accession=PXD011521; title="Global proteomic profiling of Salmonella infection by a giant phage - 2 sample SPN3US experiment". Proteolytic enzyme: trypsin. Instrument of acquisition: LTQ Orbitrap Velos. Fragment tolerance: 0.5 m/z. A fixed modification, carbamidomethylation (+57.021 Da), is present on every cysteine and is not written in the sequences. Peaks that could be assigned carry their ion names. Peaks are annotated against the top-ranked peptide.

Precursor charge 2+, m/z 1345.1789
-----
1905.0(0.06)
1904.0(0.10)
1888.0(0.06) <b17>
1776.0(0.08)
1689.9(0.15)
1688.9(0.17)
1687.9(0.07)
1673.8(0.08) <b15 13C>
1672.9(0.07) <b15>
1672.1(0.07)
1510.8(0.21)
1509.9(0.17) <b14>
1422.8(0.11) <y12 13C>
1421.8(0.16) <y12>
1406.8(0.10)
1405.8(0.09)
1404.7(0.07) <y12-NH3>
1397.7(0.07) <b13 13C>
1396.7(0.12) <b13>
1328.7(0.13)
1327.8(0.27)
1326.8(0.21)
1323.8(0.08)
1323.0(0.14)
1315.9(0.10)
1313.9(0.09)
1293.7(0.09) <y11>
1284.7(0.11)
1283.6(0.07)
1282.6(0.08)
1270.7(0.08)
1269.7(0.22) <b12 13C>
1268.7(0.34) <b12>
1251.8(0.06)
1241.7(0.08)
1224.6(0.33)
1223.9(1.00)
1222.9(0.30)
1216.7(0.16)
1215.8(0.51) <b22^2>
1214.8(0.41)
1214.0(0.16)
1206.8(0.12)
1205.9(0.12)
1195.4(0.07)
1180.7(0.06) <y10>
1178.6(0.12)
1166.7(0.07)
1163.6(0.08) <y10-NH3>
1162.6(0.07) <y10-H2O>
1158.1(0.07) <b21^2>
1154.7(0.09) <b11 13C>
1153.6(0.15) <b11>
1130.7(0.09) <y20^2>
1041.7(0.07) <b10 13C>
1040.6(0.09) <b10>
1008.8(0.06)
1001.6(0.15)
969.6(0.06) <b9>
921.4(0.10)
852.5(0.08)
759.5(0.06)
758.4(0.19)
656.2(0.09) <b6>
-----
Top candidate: STLKPEGQQALDQLYSQLSNLDP(+15.99)K, probability 0.25